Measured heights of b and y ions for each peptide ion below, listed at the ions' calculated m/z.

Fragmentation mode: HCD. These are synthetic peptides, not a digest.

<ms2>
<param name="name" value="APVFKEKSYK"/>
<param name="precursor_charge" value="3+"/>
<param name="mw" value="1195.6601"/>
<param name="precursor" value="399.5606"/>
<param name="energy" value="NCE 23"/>
<mzs>147.113 169.097 391.724 397.208 465.258 514.792 563.319</mzs>
<intensities>33 167 33 33 333 1000 933</intensities>
<assignment>"y1" "b2" "y6++" "y3" "y7++" "y8++" "y9++"</assignment>
</ms2>

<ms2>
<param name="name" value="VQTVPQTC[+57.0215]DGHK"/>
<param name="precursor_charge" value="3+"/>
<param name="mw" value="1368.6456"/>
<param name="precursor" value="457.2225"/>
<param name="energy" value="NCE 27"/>
<mzs>147.113 228.134 329.182 341.193 359.153 428.250 456.220 471.709 521.243 571.767 616.251 635.796 717.298 845.357 942.410</mzs>
<intensities>20 160 50 40 20 40 30 1000 50 40 70 20 150 20 240</intensities>
<assignment>"y1" "b2" "b3" "y3" "y6++" "b4" "y4" "y8++" "y9++" "y10++" "y5" "y11++" "y6" "y7" "y8"</assignment>
</ms2>

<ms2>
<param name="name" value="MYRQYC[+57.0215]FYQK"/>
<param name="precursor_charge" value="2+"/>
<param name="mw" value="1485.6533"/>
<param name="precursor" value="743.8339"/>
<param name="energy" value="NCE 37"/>
<mzs>147.113 275.171 295.111 371.671 438.235 451.212 579.271 742.334 902.365 1049.433 1212.496</mzs>
<intensities>637 110 77 77 121 505 308 527 934 1000 352</intensities>
<assignment>"y1" "y2" "b2" "b5++" "y3" "b3" "b4" "b5" "b6" "b7" "b8"</assignment>
</ms2>

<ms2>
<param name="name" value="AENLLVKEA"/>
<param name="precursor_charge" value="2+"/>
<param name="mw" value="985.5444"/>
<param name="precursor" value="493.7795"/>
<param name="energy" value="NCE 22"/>
<mzs>201.087 219.098 315.130 347.193 384.734 393.740 428.214 446.261 449.256 458.261 541.298 559.345 640.366 672.429 768.461 786.472 897.504 915.515</mzs>
<intensities>940 150 510 770 40 180 440 730 350 70 370 1000 410 300 90 950 190 50</intensities>
<assignment>"b2" "y2" "b3" "y3" "b7++" "y7++" "b4" "y4" "b8++" "y8++" "b5" "y5" "b6" "y6" "b7" "y7" "b8" "y8"</assignment>
</ms2>

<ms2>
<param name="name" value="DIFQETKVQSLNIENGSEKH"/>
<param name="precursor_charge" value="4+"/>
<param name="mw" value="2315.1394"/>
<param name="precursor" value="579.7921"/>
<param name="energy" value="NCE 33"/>
<mzs>156.077 229.118 279.138 284.172 336.159 376.187 400.680 413.214 431.719 457.222 500.246 504.245 514.244 528.278 545.282 557.268 561.960 570.786 588.798 604.974 614.302 633.288 647.661 671.311 678.331 696.683 727.865 734.378 791.913 800.353 842.437 906.958 913.437 1027.480 1176.589 1227.596</mzs>
<intensities>1000 530 50 110 110 60 70 30 10 90 50 20 100 30 10 150 30 50 60 30 80 20 30 310 30 100 40 10 30 230 40 70 100 100 20 20</intensities>
<assignment>"y1" "b2" "y5++" "y2" "y6++" "b3" "y7++" "y3" "b7++" "y8++" "y4" "b4" "y9++" "y14+++" "b9++" "y5" "y15+++" "y10++" "b10++" "y16+++" "y11++" "b5" "y17+++" "y6" "y12++" "y18+++" "y13++" "y19+++" "y14++" "y7" "y15++" "y16++" "y8" "y9" "b10" "y11"</assignment>
</ms2>

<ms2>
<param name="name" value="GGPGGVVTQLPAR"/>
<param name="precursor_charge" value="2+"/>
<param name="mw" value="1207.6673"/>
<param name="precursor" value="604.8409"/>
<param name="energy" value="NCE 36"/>
<mzs>175.119 212.103 246.156 269.124 326.146 343.209 425.214 442.272 456.293 524.283 547.819 584.352 685.399 784.468 883.536 940.557 997.579</mzs>
<intensities>120 220 20 100 180 350 150 20 150 30 70 150 650 1000 210 310 360</intensities>
<assignment>"y1" "b3" "y2" "b4" "b5" "y3" "b6" "y8++" "y4" "b7" "y11++" "y5" "y6" "y7" "y8" "y9" "y10"</assignment>
</ms2>

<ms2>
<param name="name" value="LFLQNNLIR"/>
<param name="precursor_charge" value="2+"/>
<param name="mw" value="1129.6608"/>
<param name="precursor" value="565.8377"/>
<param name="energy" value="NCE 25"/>
<mzs>175.119 261.160 288.203 374.244 379.219 401.287 435.761 502.302 509.296 515.330 616.345 629.373 730.388 757.432 843.472 870.516 956.556 1017.584</mzs>
<intensities>160 840 100 120 60 50 600 40 230 90 10 450 10 670 20 1000 20 100</intensities>
<assignment>"y1" "b2" "y2" "b3" "y6++" "y3" "y7++" "b4" "y8++" "y4" "b5" "y5" "b6" "y6" "b7" "y7" "b8" "y8"</assignment>
</ms2>

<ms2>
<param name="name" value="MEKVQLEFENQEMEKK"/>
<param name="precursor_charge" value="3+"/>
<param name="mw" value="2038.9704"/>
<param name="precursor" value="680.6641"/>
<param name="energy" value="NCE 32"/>
<mzs>147.113 261.090 275.208 365.202 389.185 396.700 404.250 429.723 453.721 488.254 503.257 518.242 535.291 591.777 616.312 624.800 656.298 664.333 688.829 712.840 729.396 776.869 792.392 826.403 858.439 890.451 906.435 954.972 1005.507 1035.478 1182.546 1248.593 1311.589 1376.651 1424.673</mzs>
<intensities>756 744 808 154 308 38 282 167 372 641 64 179 628 461 449 51 205 603 77 321 385 282 346 474 628 897 1000 423 218 590 564 64 308 51 205</intensities>
<assignment>"y1" "b2" "y2" "b6++" "b3" "y6++" "y3" "b7++" "y7++" "b4" "b8++" "y8++" "y4" "y9++" "b5" "b10++" "y10++" "y5" "b11++" "y11++" "b6" "y12++" "y6" "y13++" "b7" "y14++" "y7" "y15++" "b8" "y8" "y9" "b10" "y10" "b11" "y11"</assignment>
</ms2>

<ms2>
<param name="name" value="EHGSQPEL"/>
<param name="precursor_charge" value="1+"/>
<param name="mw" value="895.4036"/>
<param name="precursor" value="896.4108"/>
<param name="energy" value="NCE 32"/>
<mzs>267.109 324.130 358.197 411.162 539.221 767.368</mzs>
<intensities>833 322 822 267 1000 156</intensities>
<assignment>"b2" "b3" "y3" "b4" "b5" "y7"</assignment>
</ms2>

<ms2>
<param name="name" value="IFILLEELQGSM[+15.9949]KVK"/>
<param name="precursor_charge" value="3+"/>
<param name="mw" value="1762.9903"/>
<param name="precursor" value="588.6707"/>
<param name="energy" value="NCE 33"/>
<mzs>147.113 246.181 261.160 374.244 397.215 453.758 487.328 518.279 521.312 582.800 608.344 639.342 665.365 695.884 752.426 793.424 825.960 858.497 906.508 1035.550 1164.593 1277.677 1390.729</mzs>
<intensities>140 70 1000 280 10 40 70 70 20 200 90 510 380 510 560 220 250 30 190 160 200 130 30</intensities>
<assignment>"y1" "y2" "b2" "b3" "y7++" "y8++" "b4" "y9++" "y4" "y10++" "y5" "y11++" "y6" "y12++" "y13++" "y7" "y14++" "b7" "y8" "y9" "y10" "y11" "b12"</assignment>
</ms2>

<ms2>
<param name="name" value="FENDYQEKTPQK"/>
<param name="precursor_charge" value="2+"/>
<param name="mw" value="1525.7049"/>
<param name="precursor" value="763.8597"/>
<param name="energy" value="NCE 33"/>
<mzs>147.113 275.171 277.118 372.224 391.161 429.738 473.272 506.188 511.269 568.783 601.367 625.804 669.251 690.326 730.409 797.310 858.468 926.353 1021.531 1054.448 1136.558 1155.495 1250.601 1252.548 1379.644 1380.607</mzs>
<intensities>180 100 570 1000 120 10 390 260 100 60 210 350 60 150 240 40 200 50 230 30 120 190 210 10 30 30</intensities>
<assignment>"y1" "y2" "b2" "y3" "b3" "y7++" "y4" "b4" "y8++" "y9++" "y5" "y10++" "b5" "y11++" "y6" "b6" "y7" "b7" "y8" "b8" "y9" "b9" "y10" "b10" "y11" "b11"</assignment>
</ms2>

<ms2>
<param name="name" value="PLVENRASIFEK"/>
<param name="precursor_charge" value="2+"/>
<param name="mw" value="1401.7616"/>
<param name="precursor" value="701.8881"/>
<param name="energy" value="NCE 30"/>
<mzs>147.113 211.144 276.155 310.213 355.203 423.224 434.238 490.780 596.820 628.835 653.362 867.468 964.521 980.552 1093.564 1127.621 1192.632 1256.663</mzs>
<intensities>1000 500 500 71 190 310 71 95 214 167 143 71 95 333 238 381 405 286</intensities>
<assignment>"y1" "b2" "y2" "b3" "b6++" "y3" "b8++" "b9++" "y10++" "b11++" "y11++" "b8" "y8" "b9" "y9" "b10" "y10" "b11"</assignment>
</ms2>

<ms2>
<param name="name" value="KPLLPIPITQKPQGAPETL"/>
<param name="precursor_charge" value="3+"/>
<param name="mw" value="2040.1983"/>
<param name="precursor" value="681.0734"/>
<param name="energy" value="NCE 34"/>
<mzs>132.102 226.155 233.150 275.192 331.734 339.239 362.192 380.260 452.323 459.245 530.282 549.376 615.403 662.460 727.958 756.469 759.513 791.988 812.415 872.597 905.035 940.510 955.559 973.644 1101.703 1169.616 1229.798</mzs>
<intensities>500 170 710 40 10 270 20 100 870 360 10 170 10 1000 20 40 20 210 110 150 140 40 50 70 120 50 40</intensities>
<assignment>"y1" "b2" "y2" "b5++" "b6++" "b3" "y3" "b7++" "b4" "y4" "y5" "b5" "b11++" "b6" "b13++" "b14++" "b7" "b15++" "y8" "b8" "b17++" "y9" "b18++" "b9" "b10" "y11" "b11"</assignment>
</ms2>